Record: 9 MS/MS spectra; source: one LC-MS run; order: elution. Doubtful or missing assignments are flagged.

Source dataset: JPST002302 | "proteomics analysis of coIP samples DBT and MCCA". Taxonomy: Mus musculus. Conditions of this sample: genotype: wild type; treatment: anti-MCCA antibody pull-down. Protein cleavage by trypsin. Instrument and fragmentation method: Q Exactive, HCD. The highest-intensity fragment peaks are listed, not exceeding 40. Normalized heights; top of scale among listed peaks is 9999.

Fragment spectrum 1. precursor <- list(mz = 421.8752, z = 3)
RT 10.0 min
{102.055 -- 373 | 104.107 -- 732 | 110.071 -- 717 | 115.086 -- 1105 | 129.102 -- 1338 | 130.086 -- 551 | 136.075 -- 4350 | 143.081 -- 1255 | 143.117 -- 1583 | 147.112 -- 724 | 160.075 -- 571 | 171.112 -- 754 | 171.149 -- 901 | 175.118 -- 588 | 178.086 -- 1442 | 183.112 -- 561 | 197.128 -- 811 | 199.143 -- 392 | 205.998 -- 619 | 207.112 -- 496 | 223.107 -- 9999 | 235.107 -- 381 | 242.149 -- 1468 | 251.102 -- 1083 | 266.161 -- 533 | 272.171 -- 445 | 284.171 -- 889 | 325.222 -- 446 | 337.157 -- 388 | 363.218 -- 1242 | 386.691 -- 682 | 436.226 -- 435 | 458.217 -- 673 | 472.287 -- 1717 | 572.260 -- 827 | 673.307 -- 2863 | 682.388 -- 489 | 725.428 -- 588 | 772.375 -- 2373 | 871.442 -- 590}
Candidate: SYAAVVTNC(pam)HK
P(correct): 0.90
Lower-ranked matches: none close
Peaks accounted for: imm H = 110.071, internal AA-28 = 115.086, y1-18 = 129.102, y1-17 = 130.086, imm Y = 136.075, internal AA = 143.081, internal AV-28 = 143.117, y1 = 147.112, internal AV = 171.112, internal VV-28 = 171.149, internal VV = 199.143, internal YA-28 = 207.112, a2 = 223.107, internal YA = 235.107, internal AAV = 242.149, b2 = 251.102, y2-18 = 266.161, y2 = 284.171, y5^2 = 337.157, y6^2 = 386.691, y7^2 = 436.226, y3 = 458.217, y4 = 572.260, y5 = 673.307, y6 = 772.375, y7 = 871.442

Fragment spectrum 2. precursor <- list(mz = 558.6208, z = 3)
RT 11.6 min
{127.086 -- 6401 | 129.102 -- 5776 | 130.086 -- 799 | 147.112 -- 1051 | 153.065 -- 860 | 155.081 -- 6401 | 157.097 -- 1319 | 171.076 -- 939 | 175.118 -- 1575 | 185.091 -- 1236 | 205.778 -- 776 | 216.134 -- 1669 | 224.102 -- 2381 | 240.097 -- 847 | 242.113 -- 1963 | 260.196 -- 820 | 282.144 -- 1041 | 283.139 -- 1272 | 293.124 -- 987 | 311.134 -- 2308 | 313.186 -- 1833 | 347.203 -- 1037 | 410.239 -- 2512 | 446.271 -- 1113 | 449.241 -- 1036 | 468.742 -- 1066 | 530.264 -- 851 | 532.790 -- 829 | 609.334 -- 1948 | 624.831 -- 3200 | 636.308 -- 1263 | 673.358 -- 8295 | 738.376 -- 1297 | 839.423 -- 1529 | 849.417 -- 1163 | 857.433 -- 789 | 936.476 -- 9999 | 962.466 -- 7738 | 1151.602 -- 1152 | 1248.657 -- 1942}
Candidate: (+26)-AGSSPPSKPTEYVTAR
P(correct): 0.85
Lower-ranked matches: none close
Peaks accounted for: a2 = 127.086, b2 = 155.081, internal SP-28 = 157.097, y1 = 175.118, internal SP = 185.091, internal SK = 216.134, b3-18 = 224.102, b3 = 242.113, internal SPP = 282.144, b4-18 = 311.134, internal PSK = 313.186, y3 = 347.203, internal PPSK = 410.239, y4 = 446.271, b10^2 = 468.742, y9^2 = 532.790, y5 = 609.334, y11^2 = 624.831, y12^2 = 673.358, b8 = 738.376, y7 = 839.423, b10 = 936.476, y10 = 1151.602, y11 = 1248.657

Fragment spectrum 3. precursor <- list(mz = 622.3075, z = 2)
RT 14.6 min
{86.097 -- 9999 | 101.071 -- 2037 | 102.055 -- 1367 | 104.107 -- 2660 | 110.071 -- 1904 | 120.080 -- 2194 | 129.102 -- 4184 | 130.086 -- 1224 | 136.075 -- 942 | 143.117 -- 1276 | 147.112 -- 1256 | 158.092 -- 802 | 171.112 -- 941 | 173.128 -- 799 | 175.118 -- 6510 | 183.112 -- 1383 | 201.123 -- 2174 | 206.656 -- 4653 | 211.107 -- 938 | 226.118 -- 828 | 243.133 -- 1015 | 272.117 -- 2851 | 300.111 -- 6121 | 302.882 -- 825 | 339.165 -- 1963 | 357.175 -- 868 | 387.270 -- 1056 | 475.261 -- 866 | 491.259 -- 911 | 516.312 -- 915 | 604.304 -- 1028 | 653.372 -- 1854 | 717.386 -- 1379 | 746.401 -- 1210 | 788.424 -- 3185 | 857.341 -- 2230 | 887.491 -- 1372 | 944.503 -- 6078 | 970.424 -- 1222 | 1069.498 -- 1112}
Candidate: (ac)-KGDM(ox)THELVR
P(correct): 0.40
Lower-ranked matches: K(ac)GDM(ox)THELVR (confidence 0.05)
The site of the modification is ambiguous.
Peaks accounted for (top candidate): imm L/I = 86.097, imm E = 102.055, imm H = 110.071, a1 = 143.117, y1-17 = 158.092, b1 = 171.112, y1 = 175.118, b2-17 = 211.107, y3 = 387.270, y4 = 516.312, y5 = 653.372, b7 = 857.341, b8 = 970.424, b9 = 1069.498

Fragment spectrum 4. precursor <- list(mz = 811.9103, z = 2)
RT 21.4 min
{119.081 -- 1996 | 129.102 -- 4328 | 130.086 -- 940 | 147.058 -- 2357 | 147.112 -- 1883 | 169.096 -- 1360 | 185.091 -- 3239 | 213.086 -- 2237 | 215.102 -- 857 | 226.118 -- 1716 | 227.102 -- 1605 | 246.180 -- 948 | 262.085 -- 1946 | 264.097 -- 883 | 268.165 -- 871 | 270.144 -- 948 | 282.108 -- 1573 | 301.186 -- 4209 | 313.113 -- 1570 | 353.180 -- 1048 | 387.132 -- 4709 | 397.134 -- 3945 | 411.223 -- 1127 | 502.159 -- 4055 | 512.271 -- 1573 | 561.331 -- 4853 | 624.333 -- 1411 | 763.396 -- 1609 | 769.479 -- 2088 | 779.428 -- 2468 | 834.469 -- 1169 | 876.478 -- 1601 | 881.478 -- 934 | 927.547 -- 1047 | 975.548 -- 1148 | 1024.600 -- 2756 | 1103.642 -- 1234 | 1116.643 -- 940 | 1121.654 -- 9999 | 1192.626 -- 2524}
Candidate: DPC(pam)DPPGTPEAIIVK
P(correct): 0.90
Lower-ranked matches: none close
Peaks accounted for: y1-18 = 129.102, y1-17 = 130.086, y1 = 147.112, a2 = 185.091, b2 = 213.086, internal PE = 227.102, y2 = 246.180, internal PPGT = 353.180, b3 = 387.132, internal PEAI = 411.223, b4 = 502.159, y11^2 = 561.331, y7 = 769.479, y9 = 927.547, y10 = 1024.600, y11-18 = 1103.642, y11 = 1121.654

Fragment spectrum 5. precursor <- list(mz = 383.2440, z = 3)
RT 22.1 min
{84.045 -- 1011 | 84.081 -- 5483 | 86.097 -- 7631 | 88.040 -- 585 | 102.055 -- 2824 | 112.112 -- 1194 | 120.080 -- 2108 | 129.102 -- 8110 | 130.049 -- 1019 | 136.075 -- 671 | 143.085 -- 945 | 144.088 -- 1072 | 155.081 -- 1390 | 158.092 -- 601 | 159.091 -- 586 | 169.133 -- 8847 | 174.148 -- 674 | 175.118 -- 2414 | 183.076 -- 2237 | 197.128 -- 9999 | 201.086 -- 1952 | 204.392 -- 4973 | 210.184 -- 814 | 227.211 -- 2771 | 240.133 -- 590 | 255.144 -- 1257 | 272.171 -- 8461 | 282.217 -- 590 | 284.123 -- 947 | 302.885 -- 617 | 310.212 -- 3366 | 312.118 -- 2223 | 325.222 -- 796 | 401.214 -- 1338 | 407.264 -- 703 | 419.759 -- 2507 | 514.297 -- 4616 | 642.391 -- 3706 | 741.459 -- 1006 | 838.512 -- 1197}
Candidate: (+26)-LGIPVKLEPR
P(correct): 0.85
Lower-ranked matches: none close
Peaks accounted for: imm E-18 = 84.045, imm K-17 = 84.081, imm L/I = 86.097, imm E = 102.055, a1 = 112.112, y1-17 = 158.092, a2 = 169.133, y1 = 175.118, b2 = 197.128, y2-17 = 255.144, y2 = 272.171, a3 = 282.217, b3 = 310.212, internal PVK = 325.222, y3 = 401.214, b4 = 407.264, y7^2 = 419.759, y4 = 514.297, y5 = 642.391, y6 = 741.459, y7 = 838.512

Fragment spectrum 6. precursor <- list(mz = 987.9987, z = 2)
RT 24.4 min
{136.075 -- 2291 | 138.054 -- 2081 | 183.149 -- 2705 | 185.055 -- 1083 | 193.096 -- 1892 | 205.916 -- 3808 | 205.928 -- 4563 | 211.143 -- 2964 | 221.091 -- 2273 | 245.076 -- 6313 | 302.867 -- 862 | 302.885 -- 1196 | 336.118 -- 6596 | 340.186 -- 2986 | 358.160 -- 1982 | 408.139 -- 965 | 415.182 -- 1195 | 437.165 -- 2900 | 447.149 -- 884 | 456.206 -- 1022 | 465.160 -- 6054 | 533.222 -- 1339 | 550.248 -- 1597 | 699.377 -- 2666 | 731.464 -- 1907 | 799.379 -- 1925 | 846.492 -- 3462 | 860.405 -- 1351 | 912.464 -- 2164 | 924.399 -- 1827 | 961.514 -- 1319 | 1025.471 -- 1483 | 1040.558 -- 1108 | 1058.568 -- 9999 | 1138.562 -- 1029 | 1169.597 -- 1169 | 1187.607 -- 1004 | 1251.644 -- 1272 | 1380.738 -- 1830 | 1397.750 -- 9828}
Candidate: GYDEIPLEPN(deam)DKTEILK
P(correct): 0.99
Lower-ranked matches: none close
Peaks accounted for: imm Y = 136.075, internal IP-28 = 183.149, a2 = 193.096, internal IP = 211.143, b2 = 221.091, internal DE = 245.076, b3 = 336.118, internal EIP = 340.186, internal DEI = 358.160, internal YDE = 408.139, a4 = 437.165, b4-18 = 447.149, internal PN(deam)DK = 456.206, b4 = 465.160, y12^2 = 699.377, y6 = 731.464, y7 = 846.492, y8 = 961.514, y9-18 = 1040.558, y9 = 1058.568, y10-18 = 1169.597, y10 = 1187.607, y12 = 1397.750

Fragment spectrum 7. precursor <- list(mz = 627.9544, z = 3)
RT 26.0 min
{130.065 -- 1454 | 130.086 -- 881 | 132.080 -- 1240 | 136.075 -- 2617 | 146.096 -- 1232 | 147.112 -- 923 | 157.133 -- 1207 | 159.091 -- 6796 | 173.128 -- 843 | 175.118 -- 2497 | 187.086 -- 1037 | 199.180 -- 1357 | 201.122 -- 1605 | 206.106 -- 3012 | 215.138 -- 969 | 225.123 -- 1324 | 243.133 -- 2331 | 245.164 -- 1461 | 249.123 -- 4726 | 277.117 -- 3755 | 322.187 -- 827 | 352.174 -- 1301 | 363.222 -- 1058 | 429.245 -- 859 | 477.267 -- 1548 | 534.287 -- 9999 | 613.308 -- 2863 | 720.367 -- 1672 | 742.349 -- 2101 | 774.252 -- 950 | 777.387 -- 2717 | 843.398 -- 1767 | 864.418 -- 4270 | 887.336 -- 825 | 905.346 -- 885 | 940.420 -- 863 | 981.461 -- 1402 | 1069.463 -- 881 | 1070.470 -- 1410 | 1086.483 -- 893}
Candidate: FEVTGLM(ox)ENTEYQFR with an M+2 precursor
P(correct): 0.98
Lower-ranked matches: none close
Peaks accounted for: imm Y = 136.075, y1 = 175.118, a2 = 249.123, b2 = 277.117, y2 = 322.187, y4 = 613.308, y5 = 742.349, y6 = 843.398, y7-17 = 940.420, y8-17 = 1069.463, y8-17 M+1 = 1070.470, y8 = 1086.483

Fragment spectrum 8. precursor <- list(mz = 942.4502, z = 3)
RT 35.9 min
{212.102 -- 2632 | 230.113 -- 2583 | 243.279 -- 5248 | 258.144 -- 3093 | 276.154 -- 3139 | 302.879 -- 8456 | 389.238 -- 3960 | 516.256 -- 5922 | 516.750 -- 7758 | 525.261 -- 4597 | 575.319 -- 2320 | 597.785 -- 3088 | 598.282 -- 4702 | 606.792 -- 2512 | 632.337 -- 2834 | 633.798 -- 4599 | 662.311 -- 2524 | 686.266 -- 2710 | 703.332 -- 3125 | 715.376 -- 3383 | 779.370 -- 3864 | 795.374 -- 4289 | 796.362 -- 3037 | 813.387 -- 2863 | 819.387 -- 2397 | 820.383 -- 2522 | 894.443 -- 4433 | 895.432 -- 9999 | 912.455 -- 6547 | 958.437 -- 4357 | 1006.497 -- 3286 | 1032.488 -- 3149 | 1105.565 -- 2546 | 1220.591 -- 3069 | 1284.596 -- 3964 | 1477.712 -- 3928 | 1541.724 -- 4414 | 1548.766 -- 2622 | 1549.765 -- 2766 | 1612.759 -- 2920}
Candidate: QEAHFSLVHYAGTVDYNIM(ox)GWLEK with an M+1 precursor
P(correct): 0.99
Lower-ranked matches: none close
Peaks accounted for: a2 = 230.113, y2-18 = 258.144, y2 = 276.154, y3 = 389.238, b9-18^2 = 516.256, b9-17^2 = 516.750, b9^2 = 525.261, y4 = 575.319, b10-18^2 = 597.785, b10-17^2 = 598.282, b10^2 = 606.792, y5 = 632.337, b11-17^2 = 633.798, b12-17^2 = 662.311, y6-64 = 715.376, y6 = 779.370, b7-18 = 795.374, b7-17 = 796.362, b7 = 813.387, b15-18^2 = 819.387, b8-18 = 894.443, b8-17 = 895.432, b8 = 912.455, b17-17^2 = 958.437, y8 = 1006.497, b9-17 = 1032.488, y9-64 = 1105.565, y10-64 = 1220.591, y10 = 1284.596, y13 = 1541.724, y14-64 = 1548.766, y14-64 M+1 = 1549.765, y14 = 1612.759

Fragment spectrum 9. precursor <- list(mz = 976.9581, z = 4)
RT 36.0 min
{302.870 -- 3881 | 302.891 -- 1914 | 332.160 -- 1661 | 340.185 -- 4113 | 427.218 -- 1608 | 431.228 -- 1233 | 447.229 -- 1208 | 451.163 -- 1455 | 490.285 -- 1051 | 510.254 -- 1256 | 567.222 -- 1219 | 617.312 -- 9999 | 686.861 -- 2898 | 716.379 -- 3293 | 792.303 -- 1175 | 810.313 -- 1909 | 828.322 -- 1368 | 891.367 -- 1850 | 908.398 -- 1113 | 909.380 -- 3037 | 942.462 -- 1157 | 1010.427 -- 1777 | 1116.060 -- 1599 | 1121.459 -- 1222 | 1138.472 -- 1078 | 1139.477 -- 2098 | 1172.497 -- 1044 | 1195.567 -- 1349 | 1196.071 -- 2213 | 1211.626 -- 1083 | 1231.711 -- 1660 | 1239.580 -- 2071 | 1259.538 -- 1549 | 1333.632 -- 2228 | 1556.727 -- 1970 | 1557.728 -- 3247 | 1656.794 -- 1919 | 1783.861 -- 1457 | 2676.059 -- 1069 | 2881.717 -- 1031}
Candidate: FTC(cam)SAVNEAGTVSTSC(cam)YLAVQ(deam)VSEEFDKETTLTEK with an M+2 precursor
P(correct): 0.60
Lower-ranked matches: FTC(cam)SAVNEAGTVSTSC(cam)YLAVQVSEEFDKETTLTEK with an M+3 precursor (confidence 0.30)
Either deamidation, or the instrument picked a heavier isotope.
Peaks accounted for (top candidate): y4 = 490.285, b5 = 567.222, b8-18 = 891.367, b8 = 909.380, y16^2 = 942.462, y19^2 = 1116.060, b11-17 = 1121.459, b11 = 1138.472, b11 M+1 = 1139.477, y20^2 = 1196.071, y10 = 1211.626, y21^2 = 1239.580, y23^2 = 1333.632, y13 = 1556.727, y13 M+1 = 1557.728